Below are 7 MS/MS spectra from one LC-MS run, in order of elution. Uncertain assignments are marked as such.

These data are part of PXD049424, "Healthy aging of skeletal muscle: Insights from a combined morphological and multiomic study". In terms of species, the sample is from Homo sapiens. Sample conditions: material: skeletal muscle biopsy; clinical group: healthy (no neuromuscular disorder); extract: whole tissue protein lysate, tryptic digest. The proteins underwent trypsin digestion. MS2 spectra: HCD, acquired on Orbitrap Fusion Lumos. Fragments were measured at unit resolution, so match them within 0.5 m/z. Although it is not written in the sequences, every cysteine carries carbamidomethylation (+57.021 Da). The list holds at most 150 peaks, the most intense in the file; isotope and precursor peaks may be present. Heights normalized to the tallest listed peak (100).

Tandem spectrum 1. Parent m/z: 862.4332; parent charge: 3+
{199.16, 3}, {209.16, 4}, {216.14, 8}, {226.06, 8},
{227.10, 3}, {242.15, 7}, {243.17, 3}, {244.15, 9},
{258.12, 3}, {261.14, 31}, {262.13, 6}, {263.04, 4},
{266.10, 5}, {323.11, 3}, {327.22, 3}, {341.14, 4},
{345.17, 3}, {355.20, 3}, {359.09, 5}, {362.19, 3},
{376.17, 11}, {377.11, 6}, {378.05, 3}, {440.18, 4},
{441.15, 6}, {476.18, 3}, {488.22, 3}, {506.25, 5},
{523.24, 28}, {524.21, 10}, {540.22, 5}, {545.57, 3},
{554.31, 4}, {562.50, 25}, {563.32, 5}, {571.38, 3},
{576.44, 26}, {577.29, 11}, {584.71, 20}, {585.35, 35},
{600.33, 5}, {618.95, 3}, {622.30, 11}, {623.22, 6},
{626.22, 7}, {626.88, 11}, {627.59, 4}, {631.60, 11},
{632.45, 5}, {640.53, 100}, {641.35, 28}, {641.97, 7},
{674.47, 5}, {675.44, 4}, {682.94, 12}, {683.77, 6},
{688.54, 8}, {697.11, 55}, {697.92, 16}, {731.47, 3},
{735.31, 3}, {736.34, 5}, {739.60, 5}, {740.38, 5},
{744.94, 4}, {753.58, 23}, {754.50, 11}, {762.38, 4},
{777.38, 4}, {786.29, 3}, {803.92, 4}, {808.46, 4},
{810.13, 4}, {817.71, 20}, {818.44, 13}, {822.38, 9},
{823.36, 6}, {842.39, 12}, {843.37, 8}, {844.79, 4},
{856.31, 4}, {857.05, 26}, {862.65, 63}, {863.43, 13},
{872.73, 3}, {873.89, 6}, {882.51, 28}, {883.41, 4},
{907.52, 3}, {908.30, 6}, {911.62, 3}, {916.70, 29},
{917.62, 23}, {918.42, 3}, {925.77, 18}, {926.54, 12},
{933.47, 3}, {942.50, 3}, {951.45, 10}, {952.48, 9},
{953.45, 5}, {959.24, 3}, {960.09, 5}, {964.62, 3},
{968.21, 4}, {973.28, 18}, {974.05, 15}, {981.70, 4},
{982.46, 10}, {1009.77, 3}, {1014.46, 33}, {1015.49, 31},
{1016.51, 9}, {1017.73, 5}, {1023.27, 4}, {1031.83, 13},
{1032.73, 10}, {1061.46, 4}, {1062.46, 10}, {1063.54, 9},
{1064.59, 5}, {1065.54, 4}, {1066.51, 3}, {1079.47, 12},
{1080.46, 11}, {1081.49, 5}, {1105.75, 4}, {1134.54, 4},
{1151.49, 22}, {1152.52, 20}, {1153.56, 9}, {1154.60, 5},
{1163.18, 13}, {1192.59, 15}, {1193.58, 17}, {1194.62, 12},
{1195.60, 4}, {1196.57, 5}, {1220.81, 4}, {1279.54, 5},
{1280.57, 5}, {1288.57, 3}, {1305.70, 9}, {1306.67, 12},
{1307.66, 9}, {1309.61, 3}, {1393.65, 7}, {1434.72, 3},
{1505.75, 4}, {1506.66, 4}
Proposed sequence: TNIDRLEGDHQ[+0.9840]LLQESLVFDNK [about even]; or TNIDRLEGDHQLLQ[+0.9840]ESLVFDNK [less likely]
The peaks do not settle the modification site.
Measured neutral mass: 2584.278 Da
Peak identities (first sequence): 640.53 (b11^2), 697.11 (b12^2), 1014.46 (b9), 261.14 (y2), 523.24 (y4), 882.51 (b15^2 or b8-17), 576.44 (b10^2), 1151.49 (b10), 1152.52 (b10 isotope), 1192.59 (y10), 1163.18 (b20^2), 1079.47 (y9), 842.39 (b7), 376.17 (y3), 622.30 (y5), 1080.46 (y9 isotope), 951.45 (y8), 982.46 (b17^2), 1062.46 (y9-17 or y18-18^2), 524.21 (y4 isotope), 244.15 (y2-17), 822.38 (y7), 1305.70 (y11), 216.14 (b2), 688.54 (b12-18^2 or b18^3), 843.37 (b7 isotope), 1393.65 (b12), 623.22 (y5 isotope), 600.33 (b5), 1280.57 (b11), 506.25 (y4-17), 1134.54 (b10-17), 1061.46 (y9-18), 735.31 (y6), 933.47 (y8-18), 1434.72 (y12)

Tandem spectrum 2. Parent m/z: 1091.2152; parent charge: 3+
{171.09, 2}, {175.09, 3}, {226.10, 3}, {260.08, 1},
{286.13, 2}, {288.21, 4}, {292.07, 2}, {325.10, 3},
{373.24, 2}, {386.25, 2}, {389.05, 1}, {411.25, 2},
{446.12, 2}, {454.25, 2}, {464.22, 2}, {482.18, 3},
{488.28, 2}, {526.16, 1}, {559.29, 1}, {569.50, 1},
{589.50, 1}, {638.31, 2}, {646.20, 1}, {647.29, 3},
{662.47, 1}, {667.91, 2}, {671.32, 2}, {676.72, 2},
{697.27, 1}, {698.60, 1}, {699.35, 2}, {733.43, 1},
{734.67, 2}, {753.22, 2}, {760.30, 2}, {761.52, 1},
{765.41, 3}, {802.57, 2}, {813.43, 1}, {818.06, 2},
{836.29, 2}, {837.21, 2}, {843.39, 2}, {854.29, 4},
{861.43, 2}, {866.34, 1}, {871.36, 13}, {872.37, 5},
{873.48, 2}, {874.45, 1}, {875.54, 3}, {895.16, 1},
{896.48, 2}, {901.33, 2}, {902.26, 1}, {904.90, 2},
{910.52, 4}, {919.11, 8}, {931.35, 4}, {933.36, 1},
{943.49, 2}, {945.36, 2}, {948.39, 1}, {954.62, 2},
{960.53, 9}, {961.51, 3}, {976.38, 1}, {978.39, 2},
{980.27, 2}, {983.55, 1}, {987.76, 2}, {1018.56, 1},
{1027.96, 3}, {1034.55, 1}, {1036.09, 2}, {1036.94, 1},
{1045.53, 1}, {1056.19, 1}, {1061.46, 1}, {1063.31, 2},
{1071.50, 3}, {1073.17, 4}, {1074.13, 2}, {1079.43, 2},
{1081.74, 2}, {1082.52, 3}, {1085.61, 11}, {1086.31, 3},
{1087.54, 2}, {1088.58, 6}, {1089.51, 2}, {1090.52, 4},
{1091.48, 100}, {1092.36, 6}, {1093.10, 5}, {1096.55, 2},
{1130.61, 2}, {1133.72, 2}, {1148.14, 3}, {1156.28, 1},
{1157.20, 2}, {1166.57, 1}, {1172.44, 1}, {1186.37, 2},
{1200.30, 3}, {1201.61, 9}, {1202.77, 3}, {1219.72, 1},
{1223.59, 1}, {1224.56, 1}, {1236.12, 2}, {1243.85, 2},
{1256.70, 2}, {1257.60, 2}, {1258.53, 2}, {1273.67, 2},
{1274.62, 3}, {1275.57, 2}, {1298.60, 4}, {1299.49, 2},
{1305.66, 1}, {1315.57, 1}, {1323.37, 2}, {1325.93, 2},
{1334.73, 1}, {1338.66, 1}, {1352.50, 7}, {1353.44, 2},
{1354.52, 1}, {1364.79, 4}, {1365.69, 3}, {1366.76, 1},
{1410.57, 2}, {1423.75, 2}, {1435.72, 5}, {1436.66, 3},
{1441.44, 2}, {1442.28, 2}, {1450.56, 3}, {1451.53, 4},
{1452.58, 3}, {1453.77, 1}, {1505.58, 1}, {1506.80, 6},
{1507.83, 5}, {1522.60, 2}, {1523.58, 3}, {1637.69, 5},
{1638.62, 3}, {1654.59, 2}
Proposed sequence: QREEQAEPD[-18.0106]GTEVADKAAYLQSLNSADLLK [about even]; or QREEQAEPDGT[-18.0106]EVADKAAYLQSLNSADLLK [less likely]; or QREEQAEPDGTEVAD[-18.0106]KAAYLQSLNSADLLK [less likely]; or QREEQAEPDGTE[-18.0106]VADKAAYLQSLNSADLLK [less likely]
The peaks do not settle the modification site.
Measured neutral mass: 3270.624 Da
Peak identities (first sequence): 871.36 (b7), 1201.61 (y11), 960.53 (y9), 919.11 (b17^2), 1352.50 (b12), 1506.80 (y14), 1088.58 (y10), 1435.72 (y13), 872.37 (b7 isotope), 1507.83 (y14 isotope), 1637.69 (b15), 1451.53 (b13), 1364.79 (y12), 1452.58 (b13 isotope), 1436.66 (y13 isotope), 1365.69 (y12 isotope), 1638.62 (b15 isotope), 1200.30 (b22^2), 961.51 (y9 isotope), 1202.77 (y11 isotope), 875.54 (y16^2), 954.62 (b18^2), 943.49 (y9-17), 873.48 (y8), 488.28 (y4), 1036.09 (b19^2), 818.06 (y15^2), 1522.60 (b14), 1353.44 (b12 isotope), 1089.51 (y10 isotope), 671.32 (b5), 373.24 (y3), 676.72 (b12^2), 1223.59 (b11), 559.29 (y5), 1224.56 (b11 isotope), 260.08 (y2), 874.45 (y8 isotope), 526.16 (b4-17)

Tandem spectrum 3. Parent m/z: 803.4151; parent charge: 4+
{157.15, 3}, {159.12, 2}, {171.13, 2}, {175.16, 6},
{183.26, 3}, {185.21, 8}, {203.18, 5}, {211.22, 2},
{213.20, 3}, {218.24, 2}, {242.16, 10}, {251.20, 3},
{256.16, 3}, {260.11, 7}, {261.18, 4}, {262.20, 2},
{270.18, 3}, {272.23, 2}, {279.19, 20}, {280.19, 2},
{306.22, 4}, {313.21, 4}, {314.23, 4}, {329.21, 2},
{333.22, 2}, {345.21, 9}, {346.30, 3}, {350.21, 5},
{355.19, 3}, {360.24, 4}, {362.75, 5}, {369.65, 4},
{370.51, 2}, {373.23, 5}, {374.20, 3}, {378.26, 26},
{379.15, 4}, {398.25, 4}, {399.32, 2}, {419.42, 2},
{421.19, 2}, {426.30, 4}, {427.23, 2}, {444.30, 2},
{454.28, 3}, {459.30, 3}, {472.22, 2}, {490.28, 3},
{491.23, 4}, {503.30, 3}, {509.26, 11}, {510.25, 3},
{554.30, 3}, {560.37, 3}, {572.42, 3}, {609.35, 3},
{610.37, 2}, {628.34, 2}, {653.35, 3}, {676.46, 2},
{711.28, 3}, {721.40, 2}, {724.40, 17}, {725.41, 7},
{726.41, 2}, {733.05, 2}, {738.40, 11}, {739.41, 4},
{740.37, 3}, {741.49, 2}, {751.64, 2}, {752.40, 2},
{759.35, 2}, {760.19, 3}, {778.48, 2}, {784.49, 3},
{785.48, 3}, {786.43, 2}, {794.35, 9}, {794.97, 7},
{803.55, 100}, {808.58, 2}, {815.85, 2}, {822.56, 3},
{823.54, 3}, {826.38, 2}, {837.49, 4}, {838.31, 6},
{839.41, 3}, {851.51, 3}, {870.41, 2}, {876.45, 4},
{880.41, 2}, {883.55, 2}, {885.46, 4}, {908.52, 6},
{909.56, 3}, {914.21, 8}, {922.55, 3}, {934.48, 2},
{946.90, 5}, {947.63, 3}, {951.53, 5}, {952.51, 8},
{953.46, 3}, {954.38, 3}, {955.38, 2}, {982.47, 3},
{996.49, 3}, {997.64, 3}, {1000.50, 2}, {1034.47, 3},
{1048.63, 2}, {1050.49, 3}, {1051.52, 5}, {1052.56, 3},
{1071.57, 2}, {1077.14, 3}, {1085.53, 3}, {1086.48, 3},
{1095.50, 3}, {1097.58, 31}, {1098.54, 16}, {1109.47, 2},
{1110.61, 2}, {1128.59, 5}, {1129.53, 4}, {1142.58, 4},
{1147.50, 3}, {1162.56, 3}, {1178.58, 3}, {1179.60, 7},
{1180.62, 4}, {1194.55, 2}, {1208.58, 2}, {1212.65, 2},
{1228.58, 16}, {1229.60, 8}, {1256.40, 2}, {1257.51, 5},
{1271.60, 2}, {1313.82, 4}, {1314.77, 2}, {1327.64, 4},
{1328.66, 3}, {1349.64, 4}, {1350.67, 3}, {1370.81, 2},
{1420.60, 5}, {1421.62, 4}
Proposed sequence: unknown
Measured neutral mass: 3209.631 Da

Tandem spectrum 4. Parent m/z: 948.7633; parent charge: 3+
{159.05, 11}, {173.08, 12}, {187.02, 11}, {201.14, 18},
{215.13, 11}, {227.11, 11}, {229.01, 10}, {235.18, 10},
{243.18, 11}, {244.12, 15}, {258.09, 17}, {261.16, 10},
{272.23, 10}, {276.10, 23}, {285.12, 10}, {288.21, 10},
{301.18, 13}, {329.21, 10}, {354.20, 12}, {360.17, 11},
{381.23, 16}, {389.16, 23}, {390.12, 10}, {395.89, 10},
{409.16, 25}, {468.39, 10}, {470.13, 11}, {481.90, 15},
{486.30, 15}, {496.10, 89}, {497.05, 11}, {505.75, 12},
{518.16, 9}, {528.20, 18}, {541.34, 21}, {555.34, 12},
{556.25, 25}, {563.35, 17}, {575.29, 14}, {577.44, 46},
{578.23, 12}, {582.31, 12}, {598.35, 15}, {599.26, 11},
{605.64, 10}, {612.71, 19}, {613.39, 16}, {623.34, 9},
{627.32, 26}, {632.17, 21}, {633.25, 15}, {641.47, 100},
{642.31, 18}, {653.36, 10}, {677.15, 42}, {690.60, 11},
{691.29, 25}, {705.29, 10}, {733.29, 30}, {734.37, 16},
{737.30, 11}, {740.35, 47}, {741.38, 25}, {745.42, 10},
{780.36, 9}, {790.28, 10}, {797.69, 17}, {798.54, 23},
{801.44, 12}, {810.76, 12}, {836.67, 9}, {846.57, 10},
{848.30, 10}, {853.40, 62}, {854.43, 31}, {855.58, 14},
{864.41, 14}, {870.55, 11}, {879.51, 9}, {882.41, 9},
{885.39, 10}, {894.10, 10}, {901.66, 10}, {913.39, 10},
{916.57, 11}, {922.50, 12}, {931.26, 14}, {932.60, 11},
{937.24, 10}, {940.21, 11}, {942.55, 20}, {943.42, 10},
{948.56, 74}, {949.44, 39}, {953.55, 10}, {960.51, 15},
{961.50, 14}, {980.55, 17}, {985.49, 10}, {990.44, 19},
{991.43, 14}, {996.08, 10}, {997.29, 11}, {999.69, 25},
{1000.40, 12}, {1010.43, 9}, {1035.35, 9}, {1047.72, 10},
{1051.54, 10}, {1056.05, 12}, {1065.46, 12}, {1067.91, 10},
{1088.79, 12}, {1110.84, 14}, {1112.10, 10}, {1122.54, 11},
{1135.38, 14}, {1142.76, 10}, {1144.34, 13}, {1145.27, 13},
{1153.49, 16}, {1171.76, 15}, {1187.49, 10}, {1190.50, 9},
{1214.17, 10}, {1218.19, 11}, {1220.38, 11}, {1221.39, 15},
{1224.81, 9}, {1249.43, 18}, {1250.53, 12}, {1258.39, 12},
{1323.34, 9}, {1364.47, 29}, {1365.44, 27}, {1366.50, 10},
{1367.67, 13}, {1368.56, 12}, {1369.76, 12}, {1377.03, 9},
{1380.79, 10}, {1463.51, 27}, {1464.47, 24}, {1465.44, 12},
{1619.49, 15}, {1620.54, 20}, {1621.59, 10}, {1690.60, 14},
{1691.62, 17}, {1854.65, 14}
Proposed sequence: IGSGFLSGGGGTGSSGGSGSGGGGSGGGGGGGSSGRR at M+1 [less likely]
Measured neutral mass: 2843.268 Da (M+1 peak)
Peak identities: 740.35 (b19^2), 733.29 (y8), 258.09 (b3), 734.37 (y8 isotope), 1135.38 (y31^2 or b14), 575.29 (b6), 1056.05 (b29^2), 790.28 (y9)

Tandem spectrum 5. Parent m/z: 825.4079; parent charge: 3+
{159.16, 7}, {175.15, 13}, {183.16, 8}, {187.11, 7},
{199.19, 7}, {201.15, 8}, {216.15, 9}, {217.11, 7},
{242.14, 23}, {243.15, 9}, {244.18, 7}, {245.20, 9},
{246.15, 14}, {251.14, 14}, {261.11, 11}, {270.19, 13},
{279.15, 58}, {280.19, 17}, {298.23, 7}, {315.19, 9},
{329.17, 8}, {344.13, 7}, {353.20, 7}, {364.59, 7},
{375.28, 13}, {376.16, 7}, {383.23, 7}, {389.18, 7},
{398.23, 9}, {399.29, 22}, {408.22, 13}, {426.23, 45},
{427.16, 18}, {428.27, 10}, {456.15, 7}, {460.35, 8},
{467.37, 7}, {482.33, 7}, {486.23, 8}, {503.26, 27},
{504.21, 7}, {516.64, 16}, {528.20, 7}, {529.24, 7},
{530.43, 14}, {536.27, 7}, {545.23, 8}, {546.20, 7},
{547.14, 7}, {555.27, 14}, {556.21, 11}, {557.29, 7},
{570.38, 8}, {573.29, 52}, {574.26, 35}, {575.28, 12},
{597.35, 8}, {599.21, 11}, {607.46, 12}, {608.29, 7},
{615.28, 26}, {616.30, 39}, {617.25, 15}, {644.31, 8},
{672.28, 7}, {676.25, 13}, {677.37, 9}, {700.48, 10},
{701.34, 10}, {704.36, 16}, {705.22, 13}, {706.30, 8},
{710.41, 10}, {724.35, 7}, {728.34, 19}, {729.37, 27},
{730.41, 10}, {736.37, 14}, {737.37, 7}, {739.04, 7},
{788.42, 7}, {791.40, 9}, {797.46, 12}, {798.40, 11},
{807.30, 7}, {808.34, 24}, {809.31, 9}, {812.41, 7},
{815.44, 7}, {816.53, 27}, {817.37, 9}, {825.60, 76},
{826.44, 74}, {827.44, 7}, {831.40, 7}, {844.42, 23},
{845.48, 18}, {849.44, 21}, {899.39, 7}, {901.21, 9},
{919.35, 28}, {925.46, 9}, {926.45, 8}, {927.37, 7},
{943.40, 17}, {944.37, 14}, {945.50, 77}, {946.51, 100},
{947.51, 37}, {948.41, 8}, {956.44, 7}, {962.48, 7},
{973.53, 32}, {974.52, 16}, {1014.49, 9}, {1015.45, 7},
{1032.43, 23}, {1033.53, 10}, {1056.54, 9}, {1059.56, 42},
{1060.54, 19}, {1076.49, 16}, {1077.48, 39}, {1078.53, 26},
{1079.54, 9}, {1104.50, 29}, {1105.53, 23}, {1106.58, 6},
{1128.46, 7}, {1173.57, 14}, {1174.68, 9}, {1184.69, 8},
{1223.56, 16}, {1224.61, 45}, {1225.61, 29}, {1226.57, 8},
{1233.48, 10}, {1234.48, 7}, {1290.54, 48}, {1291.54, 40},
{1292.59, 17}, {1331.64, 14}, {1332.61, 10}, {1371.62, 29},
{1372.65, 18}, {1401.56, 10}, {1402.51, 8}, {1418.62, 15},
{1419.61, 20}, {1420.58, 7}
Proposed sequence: [+27.9949]-KLETDISQIQGEMEDIIQEAR [more likely than not]; or K[+27.9949]LETDISQIQGEMEDIIQEAR [less likely]
The peaks do not settle the modification site.
Source protein: Myosin-1 (MYH1, P12882) | Location: 1733-1753 | Measured neutral mass: 2473.202 Da
Peak identities (first sequence): 1290.54 (y11), 1291.54 (y11 isotope), 616.30 (y5), 973.53 (y8), 1104.50 (y9), 729.37 (y6), 503.26 (y4), 615.28 (b5), 242.14 (a2), 1105.53 (y9 isotope), 844.42 (y7), 728.34 (b6), 943.40 (b8), 1223.56 (b11-18), 974.52 (y8 isotope), 1418.62 (y12), 246.15 (y2), 175.15 (y1), 408.22 (b7^2), 375.28 (y3), 270.19 (b2), 730.41 (y6 isotope), 1233.48 (y10), 1056.54 (b9), 925.46 (b8-18), 486.23 (y4-17), 1184.69 (b10), 1234.48 (y10 isotope), 504.21 (y4 isotope), 956.44 (y8-17), 815.44 (b7)

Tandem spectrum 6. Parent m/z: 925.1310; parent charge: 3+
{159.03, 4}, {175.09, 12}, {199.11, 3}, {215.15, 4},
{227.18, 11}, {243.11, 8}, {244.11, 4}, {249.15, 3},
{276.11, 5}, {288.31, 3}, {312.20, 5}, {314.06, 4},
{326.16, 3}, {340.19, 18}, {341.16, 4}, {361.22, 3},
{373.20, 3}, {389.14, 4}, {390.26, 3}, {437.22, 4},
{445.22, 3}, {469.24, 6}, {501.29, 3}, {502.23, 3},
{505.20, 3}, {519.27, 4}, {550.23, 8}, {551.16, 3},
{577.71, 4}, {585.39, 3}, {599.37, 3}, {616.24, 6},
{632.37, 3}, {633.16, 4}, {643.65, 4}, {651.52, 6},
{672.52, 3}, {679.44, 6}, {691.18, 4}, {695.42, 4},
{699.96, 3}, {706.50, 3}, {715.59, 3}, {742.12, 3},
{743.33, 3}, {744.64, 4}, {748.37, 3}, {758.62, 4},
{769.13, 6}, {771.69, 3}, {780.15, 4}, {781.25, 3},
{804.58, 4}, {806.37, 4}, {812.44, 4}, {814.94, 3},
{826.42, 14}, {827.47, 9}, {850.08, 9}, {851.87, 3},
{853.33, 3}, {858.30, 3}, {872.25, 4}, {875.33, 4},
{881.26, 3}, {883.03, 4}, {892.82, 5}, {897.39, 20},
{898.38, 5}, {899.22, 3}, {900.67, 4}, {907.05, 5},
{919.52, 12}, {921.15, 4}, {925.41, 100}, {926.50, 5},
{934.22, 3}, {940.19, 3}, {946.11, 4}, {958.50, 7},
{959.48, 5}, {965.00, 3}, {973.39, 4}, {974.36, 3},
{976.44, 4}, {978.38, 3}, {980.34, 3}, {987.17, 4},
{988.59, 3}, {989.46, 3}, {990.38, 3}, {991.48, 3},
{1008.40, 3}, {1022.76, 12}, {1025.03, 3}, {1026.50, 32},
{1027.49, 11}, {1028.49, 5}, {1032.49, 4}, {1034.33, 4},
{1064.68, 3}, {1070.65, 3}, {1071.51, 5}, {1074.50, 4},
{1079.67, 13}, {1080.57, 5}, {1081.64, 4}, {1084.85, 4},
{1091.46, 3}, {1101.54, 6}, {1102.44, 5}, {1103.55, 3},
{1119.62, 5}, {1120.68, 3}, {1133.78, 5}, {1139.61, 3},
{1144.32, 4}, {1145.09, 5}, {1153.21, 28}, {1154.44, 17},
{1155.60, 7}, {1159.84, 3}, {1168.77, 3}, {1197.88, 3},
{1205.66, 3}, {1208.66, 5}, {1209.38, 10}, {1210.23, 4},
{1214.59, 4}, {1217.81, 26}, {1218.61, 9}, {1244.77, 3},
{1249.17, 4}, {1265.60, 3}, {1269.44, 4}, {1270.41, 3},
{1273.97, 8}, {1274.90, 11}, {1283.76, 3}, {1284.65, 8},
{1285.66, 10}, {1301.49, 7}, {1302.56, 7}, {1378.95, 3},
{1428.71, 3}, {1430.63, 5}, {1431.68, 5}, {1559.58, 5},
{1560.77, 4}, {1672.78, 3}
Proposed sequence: [+27.9949]-VVIEFNKDQLEEFKEAFELFDR [more likely than not]
Measured neutral mass: 2772.371 Da
Peak identities: 1026.50 (y8), 1153.21 (y18^2), 1217.81 (y19^2), 897.39 (y7), 340.19 (b3), 826.42 (y6), 1079.67 (y17^2), 1022.76 (y16^2), 175.09 (y1), 1027.49 (y8 isotope), 227.18 (b2), 827.47 (y6 isotope), 550.23 (y4), 958.50 (y15^2), 469.24 (b4), 679.44 (y5), 1101.54 (b9), 616.24 (b5), 898.38 (y7 isotope), 1431.68 (y11 isotope), 1430.63 (y11), 1102.44 (b9 isotope), 312.20 (a3), 1214.59 (b10), 973.39 (b8), 437.22 (y3), 199.11 (a2), 672.52 (b11^2), 1008.40 (y8-18), 551.16 (y4 isotope), 1672.78 (y13)

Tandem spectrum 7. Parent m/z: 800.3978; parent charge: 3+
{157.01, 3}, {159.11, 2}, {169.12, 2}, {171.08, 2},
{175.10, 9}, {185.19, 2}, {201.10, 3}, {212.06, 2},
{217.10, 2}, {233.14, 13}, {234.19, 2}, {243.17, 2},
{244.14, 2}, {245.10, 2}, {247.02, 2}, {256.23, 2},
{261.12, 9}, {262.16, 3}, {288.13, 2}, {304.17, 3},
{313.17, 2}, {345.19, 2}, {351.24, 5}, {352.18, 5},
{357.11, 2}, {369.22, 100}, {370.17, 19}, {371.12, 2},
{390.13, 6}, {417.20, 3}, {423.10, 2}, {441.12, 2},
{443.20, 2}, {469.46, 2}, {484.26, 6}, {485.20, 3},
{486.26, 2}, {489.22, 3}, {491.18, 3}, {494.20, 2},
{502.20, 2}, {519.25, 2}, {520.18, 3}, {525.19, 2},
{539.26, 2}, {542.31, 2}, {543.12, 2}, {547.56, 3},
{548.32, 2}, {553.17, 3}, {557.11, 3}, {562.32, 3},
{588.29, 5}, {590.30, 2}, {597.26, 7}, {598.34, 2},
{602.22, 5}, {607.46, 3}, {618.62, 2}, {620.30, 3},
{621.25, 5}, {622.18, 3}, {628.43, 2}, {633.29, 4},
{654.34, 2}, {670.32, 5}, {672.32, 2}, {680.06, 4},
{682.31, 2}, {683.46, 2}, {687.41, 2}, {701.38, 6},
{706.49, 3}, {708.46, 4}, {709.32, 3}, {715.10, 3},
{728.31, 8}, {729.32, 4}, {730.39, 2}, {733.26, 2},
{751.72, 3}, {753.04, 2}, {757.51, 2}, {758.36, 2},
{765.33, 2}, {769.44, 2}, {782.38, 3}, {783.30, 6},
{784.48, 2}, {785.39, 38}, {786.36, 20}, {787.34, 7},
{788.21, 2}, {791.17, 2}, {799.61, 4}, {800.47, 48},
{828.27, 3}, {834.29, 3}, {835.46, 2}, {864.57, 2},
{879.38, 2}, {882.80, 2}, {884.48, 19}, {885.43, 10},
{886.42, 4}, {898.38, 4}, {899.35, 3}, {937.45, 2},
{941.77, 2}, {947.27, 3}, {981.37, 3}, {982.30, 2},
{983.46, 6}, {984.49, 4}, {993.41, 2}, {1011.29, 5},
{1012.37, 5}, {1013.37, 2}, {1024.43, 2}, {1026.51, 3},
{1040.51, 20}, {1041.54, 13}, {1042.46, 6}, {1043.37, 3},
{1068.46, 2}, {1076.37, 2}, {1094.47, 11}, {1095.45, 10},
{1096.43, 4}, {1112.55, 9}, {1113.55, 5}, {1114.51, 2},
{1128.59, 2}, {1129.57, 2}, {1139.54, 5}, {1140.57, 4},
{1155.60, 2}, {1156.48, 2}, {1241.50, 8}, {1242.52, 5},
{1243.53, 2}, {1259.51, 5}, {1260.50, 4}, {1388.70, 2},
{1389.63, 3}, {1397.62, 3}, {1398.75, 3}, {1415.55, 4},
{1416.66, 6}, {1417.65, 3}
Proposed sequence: FLEYETDLTFVGVVGMLDPPR at M+1 [less likely]
Measured neutral mass: 2398.172 Da (M+1 peak)
Peak identities: 369.22 (y3), 785.39 (y7), 786.36 (y7 isotope), 1040.51 (y10), 884.48 (y8), 370.17 (y3 isotope), 1041.54 (y10 isotope), 233.14 (a2), 1094.47 (b9-18), 885.43 (y8 isotope), 175.10 (y1), 1112.55 (b9 or b20^2), 261.12 (b2), 728.31 (y6), 597.26 (y5), 783.30 (b6), 484.26 (y4), 390.13 (b3), 1139.54 (y11), 1259.51 (b10), 898.38 (b7), 1260.50 (b10 isotope), 1415.55 (b12), 1140.57 (y11 isotope), 729.32 (y6 isotope), 899.35 (b7 isotope), 553.17 (b4), 485.20 (y4 isotope), 784.48 (b6 isotope), 598.34 (y5 isotope), 765.33 (b6-18), 682.31 (b5), 993.41 (b8-18)